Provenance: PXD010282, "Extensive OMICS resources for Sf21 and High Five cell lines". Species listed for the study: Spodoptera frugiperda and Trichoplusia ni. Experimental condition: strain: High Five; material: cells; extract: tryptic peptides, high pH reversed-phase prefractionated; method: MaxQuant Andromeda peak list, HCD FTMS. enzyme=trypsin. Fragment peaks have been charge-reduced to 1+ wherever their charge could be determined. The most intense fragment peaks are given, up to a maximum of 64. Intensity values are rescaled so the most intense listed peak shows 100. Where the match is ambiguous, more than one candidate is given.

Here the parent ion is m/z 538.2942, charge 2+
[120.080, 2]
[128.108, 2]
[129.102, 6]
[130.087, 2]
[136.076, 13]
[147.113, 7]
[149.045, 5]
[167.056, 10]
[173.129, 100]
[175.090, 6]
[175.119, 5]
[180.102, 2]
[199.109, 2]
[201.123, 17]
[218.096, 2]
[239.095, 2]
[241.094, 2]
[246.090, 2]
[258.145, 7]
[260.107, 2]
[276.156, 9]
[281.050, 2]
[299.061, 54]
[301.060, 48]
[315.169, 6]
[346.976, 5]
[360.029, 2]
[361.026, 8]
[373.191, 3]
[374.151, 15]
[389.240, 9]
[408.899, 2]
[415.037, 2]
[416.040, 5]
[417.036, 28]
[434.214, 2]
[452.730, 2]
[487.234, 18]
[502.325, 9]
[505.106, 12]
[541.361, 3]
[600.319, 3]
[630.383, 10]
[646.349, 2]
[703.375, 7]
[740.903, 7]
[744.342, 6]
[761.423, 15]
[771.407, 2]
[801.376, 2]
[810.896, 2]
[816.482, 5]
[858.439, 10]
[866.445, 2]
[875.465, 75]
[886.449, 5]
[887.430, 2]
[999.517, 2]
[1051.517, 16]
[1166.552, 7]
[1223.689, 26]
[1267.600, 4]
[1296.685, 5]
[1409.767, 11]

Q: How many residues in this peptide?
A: Its length is 9 residues.

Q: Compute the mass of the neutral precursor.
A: Take the m/z, subtract 1.00728, multiply what remains by 2, and you get 1074.574 Da.

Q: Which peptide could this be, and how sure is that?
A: SINMQIIEK 0.99

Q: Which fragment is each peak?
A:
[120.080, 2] [?]
[128.108, 2] [?]
[129.102, 6] [y1-H2O]
[130.087, 2] [y1-NH3]
[136.076, 13] [?]
[147.113, 7] [y1]
[149.045, 5] [?]
[167.056, 10] [?]
[173.129, 100] [a2]
[175.090, 6] [?]
[175.119, 5] [?]
[180.102, 2] [?]
[199.109, 2] [?]
[201.123, 17] [b2]
[218.096, 2] [int NM-CO]
[239.095, 2] [?]
[241.094, 2] [?]
[246.090, 2] [int NM]
[258.145, 7] [y2-H2O]
[260.107, 2] [int MQ]
[276.156, 9] [y2]
[281.050, 2] [?]
[299.061, 54] [?]
[301.060, 48] [?]
[315.169, 6] [b3]
[346.976, 5] [?]
[360.029, 2] [?]
[361.026, 8] [?]
[373.191, 3] [int MQI]
[374.151, 15] [int NMQ]
[389.240, 9] [y3]
[408.899, 2] [?]
[415.037, 2] [?]
[416.040, 5] [?]
[417.036, 28] [?]
[434.214, 2] [?]
[452.730, 2] [?]
[487.234, 18] [int INMQ]
[502.325, 9] [y4]
[505.106, 12] [?]
[541.361, 3] [?]
[600.319, 3] [?]
[630.383, 10] [y5]
[646.349, 2] [?]
[703.375, 7] [?]
[740.903, 7] [?]
[744.342, 6] [?]
[761.423, 15] [y6]
[771.407, 2] [?]
[801.376, 2] [?]
[810.896, 2] [?]
[816.482, 5] [?]
[858.439, 10] [y7-NH3]
[866.445, 2] [?]
[875.465, 75] [y7]
[886.449, 5] [?]
[887.430, 2] [?]
[999.517, 2] [?]
[1051.517, 16] [?]
[1166.552, 7] [?]
[1223.689, 26] [?]
[1267.600, 4] [?]
[1296.685, 5] [?]
[1409.767, 11] [?]

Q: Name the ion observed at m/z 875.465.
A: m/z 875.465 is y7: the last 7 residues (NMQIIEK), charge 1+.